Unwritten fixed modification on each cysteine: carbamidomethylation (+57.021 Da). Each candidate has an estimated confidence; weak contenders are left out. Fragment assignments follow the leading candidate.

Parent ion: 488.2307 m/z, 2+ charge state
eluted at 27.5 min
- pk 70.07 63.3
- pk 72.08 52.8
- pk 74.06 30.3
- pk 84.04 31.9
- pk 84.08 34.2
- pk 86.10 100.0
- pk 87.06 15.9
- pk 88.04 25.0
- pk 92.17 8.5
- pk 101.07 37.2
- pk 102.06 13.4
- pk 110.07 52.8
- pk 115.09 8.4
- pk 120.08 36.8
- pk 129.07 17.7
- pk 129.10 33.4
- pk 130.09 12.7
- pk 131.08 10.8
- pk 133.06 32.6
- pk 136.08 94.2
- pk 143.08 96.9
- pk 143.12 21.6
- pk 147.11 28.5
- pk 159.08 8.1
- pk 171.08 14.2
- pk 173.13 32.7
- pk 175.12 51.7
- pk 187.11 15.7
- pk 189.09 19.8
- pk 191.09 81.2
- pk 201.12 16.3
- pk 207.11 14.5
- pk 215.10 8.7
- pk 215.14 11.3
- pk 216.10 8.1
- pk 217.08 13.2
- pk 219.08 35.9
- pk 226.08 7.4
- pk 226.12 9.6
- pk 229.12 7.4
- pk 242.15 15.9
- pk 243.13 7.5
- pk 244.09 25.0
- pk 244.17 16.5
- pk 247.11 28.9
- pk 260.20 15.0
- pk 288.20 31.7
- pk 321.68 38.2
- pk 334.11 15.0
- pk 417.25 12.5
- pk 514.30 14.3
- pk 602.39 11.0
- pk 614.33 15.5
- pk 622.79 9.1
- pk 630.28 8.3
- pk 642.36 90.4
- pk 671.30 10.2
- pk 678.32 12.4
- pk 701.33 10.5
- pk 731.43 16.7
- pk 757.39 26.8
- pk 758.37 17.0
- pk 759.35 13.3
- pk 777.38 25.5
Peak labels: y1 +R = 175.12 | y3 +LE = 417.25 | y5 +PQ = 642.36 | y5(2+) = 321.68 | y6 +D = 757.39 | b2 +SM = 219.08 | b3 +D = 334.11 | a2 = 191.09 | imm. P = 70.07 | imm. E-18 = 84.04 | imm. L/I = 86.10 | imm. D = 88.04 | imm. Q = 101.07 | imm. E = 102.06
Best hit: SMDPQLER [probable]
Mods: none
Bond coverage: 4 of 7
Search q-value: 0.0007
Precursor neutral mass: 974.447 Da
Peptide ends: one end was not made by the enzyme
Stretches of unproven order: S1-M2, P4-Q5, L6-E7

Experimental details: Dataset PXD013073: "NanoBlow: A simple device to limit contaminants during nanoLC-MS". Derived from Mus musculus. Digestion was done with trypsin. Fragmentation by HCD; spectra measured on Q Exactive.